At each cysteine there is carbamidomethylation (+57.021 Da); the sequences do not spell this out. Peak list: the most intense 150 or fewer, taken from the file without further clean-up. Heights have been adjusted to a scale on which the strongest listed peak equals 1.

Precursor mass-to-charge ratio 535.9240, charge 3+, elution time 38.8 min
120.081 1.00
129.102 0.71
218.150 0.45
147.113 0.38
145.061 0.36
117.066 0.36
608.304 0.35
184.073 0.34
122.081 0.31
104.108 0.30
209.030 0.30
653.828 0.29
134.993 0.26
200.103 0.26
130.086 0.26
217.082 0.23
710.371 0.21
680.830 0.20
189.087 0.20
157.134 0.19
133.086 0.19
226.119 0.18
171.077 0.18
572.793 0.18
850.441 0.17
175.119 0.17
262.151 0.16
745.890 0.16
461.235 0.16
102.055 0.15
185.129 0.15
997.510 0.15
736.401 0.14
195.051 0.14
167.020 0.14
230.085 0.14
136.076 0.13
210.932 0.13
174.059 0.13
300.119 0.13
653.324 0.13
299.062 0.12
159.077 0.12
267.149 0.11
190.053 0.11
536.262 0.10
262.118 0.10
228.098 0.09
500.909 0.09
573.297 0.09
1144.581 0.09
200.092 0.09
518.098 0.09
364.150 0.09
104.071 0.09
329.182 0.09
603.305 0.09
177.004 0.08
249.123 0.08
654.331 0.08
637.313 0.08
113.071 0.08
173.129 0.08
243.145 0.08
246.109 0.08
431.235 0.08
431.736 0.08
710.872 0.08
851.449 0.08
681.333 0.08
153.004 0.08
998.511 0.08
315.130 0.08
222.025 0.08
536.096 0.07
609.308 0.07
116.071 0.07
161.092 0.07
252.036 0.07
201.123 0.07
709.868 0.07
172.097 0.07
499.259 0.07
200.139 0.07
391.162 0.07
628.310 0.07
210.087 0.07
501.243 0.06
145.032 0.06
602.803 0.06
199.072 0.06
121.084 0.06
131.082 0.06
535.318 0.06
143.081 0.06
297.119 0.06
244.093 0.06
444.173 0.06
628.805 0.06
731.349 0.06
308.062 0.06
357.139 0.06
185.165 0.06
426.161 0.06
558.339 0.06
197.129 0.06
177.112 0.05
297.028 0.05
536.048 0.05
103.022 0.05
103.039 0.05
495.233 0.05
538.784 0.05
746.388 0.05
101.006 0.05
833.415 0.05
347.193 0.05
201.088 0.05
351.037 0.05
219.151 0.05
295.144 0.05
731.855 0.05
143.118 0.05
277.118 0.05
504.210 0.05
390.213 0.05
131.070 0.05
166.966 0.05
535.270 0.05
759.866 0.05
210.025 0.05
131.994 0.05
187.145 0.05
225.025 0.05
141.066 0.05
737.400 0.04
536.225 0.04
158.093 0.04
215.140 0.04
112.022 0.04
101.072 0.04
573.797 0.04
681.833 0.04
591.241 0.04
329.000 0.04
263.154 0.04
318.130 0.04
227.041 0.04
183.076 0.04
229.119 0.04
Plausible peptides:
* SGTSEFFNKFNEAK [0.99]
Chemical formula: C72H104N18O24
Calculated mass: 1604.7471 Da
Mass error: +1.9 ppm
Explained intensity: 42%
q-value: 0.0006
Neutral mass: 1604.750 Da
Order not fixed by the main ion series: none
Fragment ions: 147.113 is y1+ +K, 218.150 is y2+ +A, 347.193 is y3+ +E, 461.235 is y4+ +N, 608.304 is y5+ +F, 736.401 is y6+ +K, 850.441 is y7+ +N, 997.510 is y8+ +F, 499.259 is y8++, 1144.581 is y9+ +F, 572.793 is y9++, 637.313 is y10++ +E, 680.830 is y11++ +S, 731.349 is y12++ +T, 759.866 is y13++ +G, 145.061 is b2+ +SG, 246.109 is b3+ +T, 129.102 is y1-H2O+, 130.086 is y1-NH3+, 200.139 is y2-H2O+, 201.123 is y2-NH3+, 329.182 is y3-H2O+, 833.415 is y7-NH3+, 628.310 is y10-H2O++, 228.098 is b3-H2O+, 315.130 is b4-H2O+, 444.173 is b5-H2O+, 591.241 is b6-H2O+, 117.066 is a2+, 300.119 is internal TSE-H2O, 318.130 is internal TSE, 364.150 is internal SEF, 390.213 is internal FNK, 391.162 is internal FNE, 102.055 is imm. E, 120.081 is imm. F, 121.084 is imm. F 13C, 219.151 is y2+ 13C, 573.297 is y9++ 13C, 573.797 is y9++ 13C2, 609.308 is y5+ 13C, 681.333 is y11++ 13C, 681.833 is y11++ 13C2, 731.855 is y12++ 13C, 737.400 is y6+ 13C, 851.449 is y7+ 13C, 998.511 is y8+ 13C

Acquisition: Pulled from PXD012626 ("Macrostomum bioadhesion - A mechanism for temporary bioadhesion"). Sampled organism(s): Macrostomum lignano. The digesting enzyme was trypsin. The instrument was Q Exactive, and the fragmentation method was HCD.